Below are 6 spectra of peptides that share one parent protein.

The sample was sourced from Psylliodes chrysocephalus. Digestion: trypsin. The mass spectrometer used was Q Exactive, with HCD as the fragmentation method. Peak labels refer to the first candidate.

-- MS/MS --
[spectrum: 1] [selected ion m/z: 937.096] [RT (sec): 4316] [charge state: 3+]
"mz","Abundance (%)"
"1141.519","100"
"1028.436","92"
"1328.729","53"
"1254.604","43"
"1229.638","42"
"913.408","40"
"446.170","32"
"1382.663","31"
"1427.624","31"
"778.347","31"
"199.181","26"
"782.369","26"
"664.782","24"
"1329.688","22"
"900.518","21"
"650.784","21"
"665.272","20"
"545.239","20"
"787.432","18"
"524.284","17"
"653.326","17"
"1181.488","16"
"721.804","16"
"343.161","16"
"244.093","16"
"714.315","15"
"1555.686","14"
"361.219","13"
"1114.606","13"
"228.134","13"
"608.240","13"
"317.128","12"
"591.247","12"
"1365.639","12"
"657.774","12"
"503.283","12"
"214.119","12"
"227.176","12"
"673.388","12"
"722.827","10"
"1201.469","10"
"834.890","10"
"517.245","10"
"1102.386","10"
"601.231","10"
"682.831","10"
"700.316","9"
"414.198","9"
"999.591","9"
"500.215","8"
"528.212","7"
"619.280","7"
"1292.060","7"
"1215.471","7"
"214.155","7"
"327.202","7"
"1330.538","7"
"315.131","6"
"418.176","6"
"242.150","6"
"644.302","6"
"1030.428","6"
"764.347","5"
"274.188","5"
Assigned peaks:
| m/z | ion |
|---|---|
| 199.181 | a2 |
| 214.155 | internal QI-CO |
| 227.176 | b2 |
| 228.134 | internal VQ |
| 242.150 | internal QI |
| 274.188 | y2 |
| 361.219 | y3 |
| 524.284 | y4 |
| 591.247 | b11 2+ |
| 653.326 | y5 |
| 664.782 | b12 2+ |
| 682.831 | y11-H2O 2+ |
| 714.315 | b13 2+ |
| 778.347 | b14 2+ |
| 782.369 | y6 |
| 834.890 | b15 2+ |
| 913.408 | y7 |
| 1028.436 | y8 |
| 1141.519 | y9 |
| 1181.488 | b11 |
| 1254.604 | y10 |
| 1292.060 | y22 2+ |
| 1365.639 | y11-NH3 |
| 1382.663 | y11 |
| 1427.624 | b13 |
| 1555.686 | b14 |
ID: IIGPSGHEDDC[Carbamidomethyl]FVQIIDMEEYSVR
Reliability: confident
Could also be: none

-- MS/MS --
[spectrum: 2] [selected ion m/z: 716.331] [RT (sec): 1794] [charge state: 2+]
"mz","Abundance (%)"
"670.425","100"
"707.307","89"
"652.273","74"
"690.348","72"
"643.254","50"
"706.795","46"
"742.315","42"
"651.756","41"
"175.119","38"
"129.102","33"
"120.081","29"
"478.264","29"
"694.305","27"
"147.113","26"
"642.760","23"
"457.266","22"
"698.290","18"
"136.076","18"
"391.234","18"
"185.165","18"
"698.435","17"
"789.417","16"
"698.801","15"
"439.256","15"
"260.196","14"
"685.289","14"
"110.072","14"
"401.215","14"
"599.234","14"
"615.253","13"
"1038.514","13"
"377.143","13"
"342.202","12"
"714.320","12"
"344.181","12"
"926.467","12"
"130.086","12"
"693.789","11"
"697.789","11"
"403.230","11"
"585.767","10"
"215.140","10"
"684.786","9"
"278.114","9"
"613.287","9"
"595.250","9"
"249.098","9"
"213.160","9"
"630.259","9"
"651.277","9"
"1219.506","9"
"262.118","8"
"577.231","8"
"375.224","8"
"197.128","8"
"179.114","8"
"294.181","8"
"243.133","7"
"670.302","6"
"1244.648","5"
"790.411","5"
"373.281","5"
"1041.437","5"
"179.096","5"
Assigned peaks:
| m/z | ion |
|---|---|
| 110.072 | imm H |
| 120.081 | imm F |
| 129.102 | y1-H2O |
| 130.086 | y1-NH3 |
| 147.113 | y1 |
| 262.118 | b2 |
| 294.181 | y2 |
| 377.143 | b3 |
| 391.234 | y3 |
| 478.264 | y4 |
| 585.767 | y10 2+ |
| 615.253 | a5 |
| 643.254 | b5 |
| 690.348 | y6 |
| 714.320 | a6 |
| 742.315 | b6 |
| 789.417 | y7 |
| 926.467 | y8 |
| 1041.437 | b9 |
ID: FNDEHVPDSPFK
Reliability: confident
Could also be: none

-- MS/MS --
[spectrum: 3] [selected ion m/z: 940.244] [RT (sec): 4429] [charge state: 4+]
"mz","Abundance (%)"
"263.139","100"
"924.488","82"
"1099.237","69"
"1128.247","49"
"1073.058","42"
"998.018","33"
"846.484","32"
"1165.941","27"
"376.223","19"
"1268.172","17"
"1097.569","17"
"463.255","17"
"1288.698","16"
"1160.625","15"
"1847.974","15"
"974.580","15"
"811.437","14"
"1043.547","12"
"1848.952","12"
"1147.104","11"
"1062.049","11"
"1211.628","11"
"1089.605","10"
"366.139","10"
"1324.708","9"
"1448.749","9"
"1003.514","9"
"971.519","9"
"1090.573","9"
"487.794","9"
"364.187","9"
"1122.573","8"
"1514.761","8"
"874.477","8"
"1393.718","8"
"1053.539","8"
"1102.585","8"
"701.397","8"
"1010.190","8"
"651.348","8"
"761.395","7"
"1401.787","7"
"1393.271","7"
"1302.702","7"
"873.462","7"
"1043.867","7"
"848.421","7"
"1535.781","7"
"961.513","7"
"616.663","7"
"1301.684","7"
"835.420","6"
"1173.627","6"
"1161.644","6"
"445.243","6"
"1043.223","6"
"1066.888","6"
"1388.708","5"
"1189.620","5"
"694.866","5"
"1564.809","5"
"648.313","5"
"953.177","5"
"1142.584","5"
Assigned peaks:
| m/z | ion |
|---|---|
| 263.139 | b2 |
| 364.187 | internal YIS |
| 376.223 | b3 |
| 445.243 | b4-H2O |
| 463.255 | b4 |
| 487.794 | y8 2+ |
| 616.663 | y16 3+ |
| 701.397 | y12 2+ |
| 811.437 | y14 2+ |
| 846.484 | y7 |
| 873.462 | b17-H2O 2+ |
| 924.488 | y16 2+ |
| 974.580 | y8 |
| 998.018 | y17 2+ |
| 1010.190 | y27 3+ |
| 1043.223 | y28 3+ |
| 1053.539 | y18-NH3 2+ |
| 1062.049 | y18 2+ |
| 1066.888 | y29 3+ |
| 1089.605 | y9 |
| 1097.569 | b21 2+ |
| 1099.237 | y30 3+ |
| 1128.247 | y31 3+ |
| 1147.104 | y20 2+ |
| 1165.941 | y32 3+ |
| 1211.628 | y21 2+ |
| 1268.172 | y22 2+ |
| 1288.698 | y11 |
| 1324.708 | y23 2+ |
| 1401.787 | y12 |
| 1514.761 | y27 2+ |
| 1847.974 | y16 |
ID: VYISPAVGDAHLLEVAQFPEGYIQADKPSQFIVR
Reliability: confident
Could also be: none

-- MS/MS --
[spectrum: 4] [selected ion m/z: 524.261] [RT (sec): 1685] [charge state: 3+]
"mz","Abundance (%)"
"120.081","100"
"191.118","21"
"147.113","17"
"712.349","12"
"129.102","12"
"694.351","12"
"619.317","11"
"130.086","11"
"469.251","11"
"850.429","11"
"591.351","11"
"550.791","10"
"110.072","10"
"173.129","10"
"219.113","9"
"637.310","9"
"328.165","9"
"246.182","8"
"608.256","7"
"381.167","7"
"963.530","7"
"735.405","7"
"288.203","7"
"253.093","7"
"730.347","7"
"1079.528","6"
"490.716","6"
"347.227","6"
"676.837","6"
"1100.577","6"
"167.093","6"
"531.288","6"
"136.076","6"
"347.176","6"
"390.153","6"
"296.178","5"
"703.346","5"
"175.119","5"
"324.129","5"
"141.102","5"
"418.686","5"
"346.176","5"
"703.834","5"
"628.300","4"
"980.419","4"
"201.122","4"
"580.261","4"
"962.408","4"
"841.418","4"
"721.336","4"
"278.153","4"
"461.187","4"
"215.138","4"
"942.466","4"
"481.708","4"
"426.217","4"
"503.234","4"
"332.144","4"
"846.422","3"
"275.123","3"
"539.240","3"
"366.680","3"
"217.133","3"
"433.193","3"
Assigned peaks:
| m/z | ion |
|---|---|
| 110.072 | imm H |
| 120.081 | imm F |
| 129.102 | y1-H2O |
| 130.086 | y1-NH3 |
| 147.113 | y1 |
| 173.129 | internal TV-CO |
| 191.118 | a2 |
| 201.122 | internal TV |
| 219.113 | b2 |
| 246.182 | y2 |
| 253.093 | internal DH |
| 275.123 | internal HH |
| 296.178 | y5 2+ |
| 324.129 | internal ADH |
| 328.165 | internal PFT-H2O |
| 346.176 | internal PFT |
| 347.227 | y3 |
| 390.153 | internal DHH |
| 418.686 | b7 2+ |
| 461.187 | internal ADHH |
| 481.708 | b9-H2O 2+ |
| 490.716 | b9 2+ |
| 503.234 | internal DHHL |
| 539.240 | b10 2+ |
| 550.791 | y10 2+ |
| 580.261 | a5 |
| 591.351 | y5 |
| 608.256 | b5 |
| 619.317 | y11 2+ |
| 676.837 | y12 2+ |
| 703.346 | y13-H2O 2+ |
| 703.834 | b13-H2O 2+ |
| 712.349 | y13 2+ |
| 721.336 | b6 |
| 735.405 | y7 |
| 850.429 | y8 |
| 962.408 | b9-H2O |
| 963.530 | y9 |
| 980.419 | b9 |
| 1100.577 | y10 |
ID: FADHHLDGSPFTVK
Reliability: confident
Could also be: none

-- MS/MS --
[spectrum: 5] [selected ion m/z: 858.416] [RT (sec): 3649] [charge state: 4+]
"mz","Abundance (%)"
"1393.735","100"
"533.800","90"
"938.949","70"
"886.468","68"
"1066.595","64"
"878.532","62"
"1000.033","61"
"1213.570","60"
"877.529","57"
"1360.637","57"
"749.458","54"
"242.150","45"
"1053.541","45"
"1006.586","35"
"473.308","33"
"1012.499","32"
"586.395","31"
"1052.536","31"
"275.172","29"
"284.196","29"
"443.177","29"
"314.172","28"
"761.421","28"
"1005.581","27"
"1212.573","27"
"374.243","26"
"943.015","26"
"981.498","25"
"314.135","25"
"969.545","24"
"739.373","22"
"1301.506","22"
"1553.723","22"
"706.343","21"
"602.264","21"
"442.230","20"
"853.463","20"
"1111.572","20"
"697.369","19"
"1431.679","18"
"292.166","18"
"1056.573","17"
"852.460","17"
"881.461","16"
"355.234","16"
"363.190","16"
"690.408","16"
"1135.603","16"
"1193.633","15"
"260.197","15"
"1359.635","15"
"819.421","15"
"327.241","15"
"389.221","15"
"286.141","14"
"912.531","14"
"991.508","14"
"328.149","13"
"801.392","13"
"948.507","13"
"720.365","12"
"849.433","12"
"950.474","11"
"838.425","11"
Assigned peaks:
| m/z | ion |
|---|---|
| 242.150 | internal IQ |
| 260.197 | y2 |
| 292.166 | internal YK |
| 314.172 | b3 |
| 328.149 | internal PTE |
| 374.243 | y3 |
| 389.221 | internal YKP |
| 442.230 | b4 |
| 473.308 | y4 |
| 533.800 | y9 2+ |
| 586.395 | y5 |
| 602.264 | b5 |
| 697.369 | y12 2+ |
| 749.458 | y6 |
| 761.421 | y13 2+ |
| 886.468 | y15 2+ |
| 912.531 | y7 |
| 943.015 | y16 2+ |
| 969.545 | y8 |
| 991.508 | y17-NH3 2+ |
| 1000.033 | y17 2+ |
| 1056.573 | y18 2+ |
| 1066.595 | y9 |
| 1135.603 | y20 2+ |
| 1301.506 | b12-H2O |
| 1393.735 | y12 |
ID: AEIQC[Carbamidomethyl]NDNTDGTLNISYKPTEPGYYIVNLK
Reliability: confident
Could also be: none

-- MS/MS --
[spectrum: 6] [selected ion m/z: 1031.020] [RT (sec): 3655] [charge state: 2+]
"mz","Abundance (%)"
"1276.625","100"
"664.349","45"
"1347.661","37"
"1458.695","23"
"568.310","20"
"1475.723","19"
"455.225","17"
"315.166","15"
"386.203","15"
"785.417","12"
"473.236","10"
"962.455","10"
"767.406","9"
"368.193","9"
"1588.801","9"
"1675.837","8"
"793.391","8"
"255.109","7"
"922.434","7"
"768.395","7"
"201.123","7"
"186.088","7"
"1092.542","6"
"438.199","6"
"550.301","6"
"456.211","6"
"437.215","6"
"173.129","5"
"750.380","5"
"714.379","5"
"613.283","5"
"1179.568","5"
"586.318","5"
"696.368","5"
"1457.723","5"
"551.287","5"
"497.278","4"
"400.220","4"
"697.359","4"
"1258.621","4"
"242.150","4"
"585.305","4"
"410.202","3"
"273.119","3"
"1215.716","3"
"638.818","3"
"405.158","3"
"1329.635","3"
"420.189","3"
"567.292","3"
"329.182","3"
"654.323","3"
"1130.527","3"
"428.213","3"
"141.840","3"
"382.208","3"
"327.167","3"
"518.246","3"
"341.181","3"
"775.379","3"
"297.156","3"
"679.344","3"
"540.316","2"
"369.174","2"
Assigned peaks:
| m/z | ion |
|---|---|
| 173.129 | a2 |
| 186.088 | internal NA |
| 201.123 | b2 |
| 242.150 | internal IQ |
| 255.109 | internal NAS-H2O |
| 273.119 | internal NAS |
| 297.156 | b3-H2O |
| 315.166 | b3 |
| 329.182 | internal SIQ |
| 368.193 | b4-H2O |
| 369.174 | b4-NH3 |
| 386.203 | b4 |
| 400.220 | internal ASIQ |
| 405.158 | internal PC[Carbamidomethyl]F |
| 455.225 | b5-H2O |
| 456.211 | b5-NH3 |
| 473.236 | b5 |
| 518.246 | internal PC[Carbamidomethyl]FL |
| 567.292 | y4 |
| 568.310 | b6-H2O |
| 586.318 | b6 |
| 613.283 | internal PSGLEE |
| 638.818 | y11 2+ |
| 664.349 | y5 |
| 696.368 | b7-H2O |
| 714.379 | b7 |
| 767.406 | b8-H2O |
| 768.395 | b8-NH3 |
| 775.379 | y6-H2O |
| 785.417 | b8 |
| 793.391 | y6 |
| 922.434 | y7 |
| 1092.542 | y9 |
| 1179.568 | y10 |
| 1258.621 | y11-H2O |
| 1276.625 | y11 |
| 1347.661 | y12 |
| 1457.723 | y13-H2O |
| 1458.695 | y13-NH3 |
| 1475.723 | y13 |
| 1588.801 | y14 |
| 1675.837 | y15 |
ID: SLNASIQAPSGLEEPC[Carbamidomethyl]FLK
Reliability: confident
Could also be: none

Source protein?
Filamin (PSYICH_LOCUS4462, A0A9P0GBA2).

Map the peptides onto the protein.
SLNASIQAPSGLEEPCFLK (254-272), AEIQCNDNTDGTLNISYKPTEPGYYIVNLK (362-391), FADHHLDGSPFTVK (392-405), FNDEHVPDSPFK (570-581), VYISPAVGDAHLLEVAQFPEGYIQADKPSQFIVR (582-615), IIGPSGHEDDCFVQIIDMEEYSVR (627-650).

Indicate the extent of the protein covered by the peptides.
Residue count: 133 covered of 904 total (15%).